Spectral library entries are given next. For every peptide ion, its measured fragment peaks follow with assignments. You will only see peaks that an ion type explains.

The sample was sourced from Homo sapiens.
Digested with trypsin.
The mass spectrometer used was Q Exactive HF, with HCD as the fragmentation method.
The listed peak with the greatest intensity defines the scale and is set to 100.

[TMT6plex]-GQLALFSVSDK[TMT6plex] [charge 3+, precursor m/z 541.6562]
  120.081 | 73 [imm(F)]
  159.113 | 12 [int SV-CO]
  187.108 | 3 [int SV]
  207.113 | 3 [int FS-CO]
  217.097 | 5 [int FS-H2O]
  230.170 | 29 [whole tag]
  233.165 | 3 [int LF-CO]
  235.108 | 3 [int FS]
  261.160 | 1 [int LF]
  287.191 | 5 [b1]
  359.249 | 1 [y1-NH3]
  376.276 | 46 [y1]
  387.255 | 6 [a2]
  415.250 | 35 [b2]
  491.302 | 16 [y2]
  500.339 | 14 [a3]
  528.334 | 53 [b3]
  560.325 | 2 [y3-H2O]
  571.377 | 12 [a4]
  578.335 | 53 [y3]
  599.371 | 100 [b4]
  677.403 | 9 [y4]
  684.460 | 8 [a5]
  712.455 | 39 [b5]
  764.435 | 9 [y5]
  831.529 | 2 [a6]
  859.523 | 5 [b6]
  911.503 | 2 [y6]
  928.545 | 11 [b7-H2O]
  946.556 | 2 [b7]
Confidence: firm, 99%

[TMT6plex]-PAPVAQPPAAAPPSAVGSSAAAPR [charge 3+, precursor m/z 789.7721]
  141.102 | 6 [int AP-CO]
  157.097 | 3 [int VG]
  167.082 | 4 [int PS-H2O]
  167.118 | 5 [int PP-CO]
  169.097 | 10 [int AP]
  175.119 | 4 [y1]
  185.092 | 5 [int PS]
  195.113 | 13 [int PP]
  200.103 | 4 [int AQ]
  230.170 | 18 [whole tag]
  238.119 | 6 [int PSA-H2O]
  240.134 | 13 [int PAA]
  255.145 | 10 [y2-NH3]
  256.129 | 8 [int PSA]
  266.150 | 31 [int PPA]
  272.172 | 7 [y2]
  282.145 | 4 [int PPS]
  311.171 | 6 [int PAAA]
  337.187 | 44 [int PPAA]
  343.209 | 3 [y3]
  353.182 | 8 [int APPS]
  355.198 | 3 [int PSAV]
  370.265 | 9 [a2]
  398.260 | 44 [b2]
  408.224 | 19 [y9++]
  414.246 | 4 [y4]
  452.250 | 8 [int PPSAV]
  485.283 | 3 [y5]
  495.312 | 4 [b3]
  535.783 | 4 [y12++]
  566.386 | 12 [a4]
  572.315 | 5 [y6]
  584.309 | 20 [y13++]
  594.381 | 44 [b4]
  637.424 | 10 [a5]
  659.347 | 6 [y7]
  665.418 | 46 [b5]
  716.368 | 31 [y8]
  765.482 | 21 [a6]
  793.477 | 100 [b6]
  815.436 | 15 [y9]
  886.473 | 10 [y10]
  973.506 | 19 [y11]
  1070.559 | 29 [y12]
  1129.657 | 5 [b10]
  1149.600 | 5 [y13-H2O]
  1167.611 | 65 [y13]
  1200.693 | 4 [b11]
  1238.648 | 7 [y14]
  1309.688 | 4 [y15]
  1477.775 | 6 [y17]
Confidence: firm, 99%